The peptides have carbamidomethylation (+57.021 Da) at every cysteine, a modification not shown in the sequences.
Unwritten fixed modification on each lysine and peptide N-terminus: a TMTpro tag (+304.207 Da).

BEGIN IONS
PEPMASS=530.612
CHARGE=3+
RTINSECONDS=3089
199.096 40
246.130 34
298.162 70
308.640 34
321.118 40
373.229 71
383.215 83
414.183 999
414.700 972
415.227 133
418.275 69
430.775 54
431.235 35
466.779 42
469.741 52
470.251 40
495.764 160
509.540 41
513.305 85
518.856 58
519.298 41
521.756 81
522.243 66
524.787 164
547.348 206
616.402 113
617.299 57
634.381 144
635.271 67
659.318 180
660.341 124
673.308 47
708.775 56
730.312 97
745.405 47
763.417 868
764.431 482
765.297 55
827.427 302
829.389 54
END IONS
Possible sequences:
1. LESEPAEFHAR [0.99]
Modifications: only the fixed ones; Formula: C64[13C]7H109N17[15N]2O22; Theoretical neutral mass: 1588.8170 Da; Explained intensity: 55%; Precursor neutral mass: 1588.814 Da; Stretches of unproven order: L1-E2, P5-A6, E7-F8, H9-R11
Fragment ions: y3 383.215; int. EFH 414.183; y8-H2O++ 469.741; y8-H2O++ 13C 470.251; y9++ 522.243; b2 547.348; b3 634.381; y5 659.318; b4-H2O 745.405; b4 763.417; b4 13C 764.431; y7 827.427

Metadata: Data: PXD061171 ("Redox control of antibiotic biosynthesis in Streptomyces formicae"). Organism(s): Streptomyces formicae. Sample conditions: material: whole-cell biomass; medium: SFM agar; time: 5 days growth. The digestion used trypsin. Tandem mass spectra were obtained on Orbitrap Eclipse by means of CID fragmentation.